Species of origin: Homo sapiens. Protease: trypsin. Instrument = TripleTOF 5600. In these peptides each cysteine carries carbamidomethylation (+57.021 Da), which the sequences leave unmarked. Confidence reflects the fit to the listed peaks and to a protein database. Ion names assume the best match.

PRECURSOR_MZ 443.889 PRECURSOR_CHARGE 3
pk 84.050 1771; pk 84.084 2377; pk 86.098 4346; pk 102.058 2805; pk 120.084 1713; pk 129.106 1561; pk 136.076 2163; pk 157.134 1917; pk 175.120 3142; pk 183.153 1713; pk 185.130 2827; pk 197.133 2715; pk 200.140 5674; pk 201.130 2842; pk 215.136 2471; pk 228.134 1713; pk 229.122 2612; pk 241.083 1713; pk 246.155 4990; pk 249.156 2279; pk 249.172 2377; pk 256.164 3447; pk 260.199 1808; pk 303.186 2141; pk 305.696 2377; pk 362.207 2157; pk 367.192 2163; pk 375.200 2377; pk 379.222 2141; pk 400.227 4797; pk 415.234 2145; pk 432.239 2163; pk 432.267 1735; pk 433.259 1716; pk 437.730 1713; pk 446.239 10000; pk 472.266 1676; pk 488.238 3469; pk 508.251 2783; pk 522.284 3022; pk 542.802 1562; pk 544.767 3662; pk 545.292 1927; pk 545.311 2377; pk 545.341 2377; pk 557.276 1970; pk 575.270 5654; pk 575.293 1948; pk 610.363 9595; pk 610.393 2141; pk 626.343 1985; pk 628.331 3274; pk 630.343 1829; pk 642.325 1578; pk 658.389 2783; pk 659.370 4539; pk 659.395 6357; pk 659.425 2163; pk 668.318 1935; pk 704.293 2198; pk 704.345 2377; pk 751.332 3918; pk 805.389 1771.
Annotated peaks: 86.098 imm L/I | 157.134 a2 | 175.120 y1 | 185.130 b2 | 246.155 y2 | 256.164 b3 | 375.200 y3 | 446.239 y4 | 557.276 y5-H2O | 575.270 y5 | 626.343 b6
Peptide: LAALEQEEAEAR (0.99)
Mods: none | Chemical formula: C55H92N16O22 | Matched intensity: 24% | Bonds covered: 8 of 11 | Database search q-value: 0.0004 | From protein: Periplakin (PPL, O60437) | Position in protein: 1427-1438 | Species: Homo sapiens | Precursor neutral mass: 1328.645 Da